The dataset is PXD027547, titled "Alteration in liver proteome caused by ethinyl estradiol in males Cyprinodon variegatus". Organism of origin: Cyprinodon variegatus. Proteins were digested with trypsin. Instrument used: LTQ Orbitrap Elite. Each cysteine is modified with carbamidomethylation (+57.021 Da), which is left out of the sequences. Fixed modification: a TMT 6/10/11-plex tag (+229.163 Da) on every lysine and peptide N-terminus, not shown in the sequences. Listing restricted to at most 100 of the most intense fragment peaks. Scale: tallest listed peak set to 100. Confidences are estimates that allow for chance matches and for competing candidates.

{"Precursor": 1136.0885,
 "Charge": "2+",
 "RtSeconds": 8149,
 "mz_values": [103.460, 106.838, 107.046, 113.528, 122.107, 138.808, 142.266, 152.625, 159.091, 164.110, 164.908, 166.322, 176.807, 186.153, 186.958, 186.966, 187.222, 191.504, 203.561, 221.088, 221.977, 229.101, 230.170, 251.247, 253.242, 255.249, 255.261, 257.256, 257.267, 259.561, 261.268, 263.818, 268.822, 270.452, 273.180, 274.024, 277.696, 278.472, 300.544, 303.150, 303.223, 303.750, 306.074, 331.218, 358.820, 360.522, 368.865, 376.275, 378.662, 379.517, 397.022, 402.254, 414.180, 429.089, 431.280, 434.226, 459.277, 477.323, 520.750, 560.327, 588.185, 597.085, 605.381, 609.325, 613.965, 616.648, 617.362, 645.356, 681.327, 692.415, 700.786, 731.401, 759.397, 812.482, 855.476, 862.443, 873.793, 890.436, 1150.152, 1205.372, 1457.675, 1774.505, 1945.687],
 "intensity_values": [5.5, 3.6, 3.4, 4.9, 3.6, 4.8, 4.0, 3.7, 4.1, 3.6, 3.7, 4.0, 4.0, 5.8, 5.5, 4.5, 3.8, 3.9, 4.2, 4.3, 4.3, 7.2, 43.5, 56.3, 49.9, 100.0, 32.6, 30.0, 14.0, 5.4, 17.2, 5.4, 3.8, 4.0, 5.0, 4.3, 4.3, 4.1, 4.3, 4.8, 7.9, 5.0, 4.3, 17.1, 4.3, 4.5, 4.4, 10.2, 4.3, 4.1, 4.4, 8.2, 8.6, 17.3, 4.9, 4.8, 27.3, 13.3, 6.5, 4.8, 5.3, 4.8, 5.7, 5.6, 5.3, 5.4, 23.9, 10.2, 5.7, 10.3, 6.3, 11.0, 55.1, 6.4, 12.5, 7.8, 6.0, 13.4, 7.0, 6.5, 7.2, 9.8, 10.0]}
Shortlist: {"TAGWNMPMGQIYSQTK": "almost certain"}
Modified residues: only the fixed ones
Formula: C95[13C]8H161N23[15N]2O28S2
Precursor mass error: +1.4 ppm
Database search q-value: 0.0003
From protein: Serotransferrin (A0A3Q2DRA0)
Residues: 459-474
Species: Cyprinodon variegatus
Explained peaks: {"159.091": "W immonium", "230.170": "intact tag", "303.223": "a1", "331.218": "b1", "376.275": "y1", "402.254": "b2", "414.180": "int PMGQ", "431.280": "a3", "459.277": "b3", "477.323": "y2", "605.381": "y3", "617.362": "a4", "645.356": "b4", "692.415": "y4", "731.401": "a5", "759.397": "b5", "855.476": "y5", "862.443": "a6", "890.436": "b6"}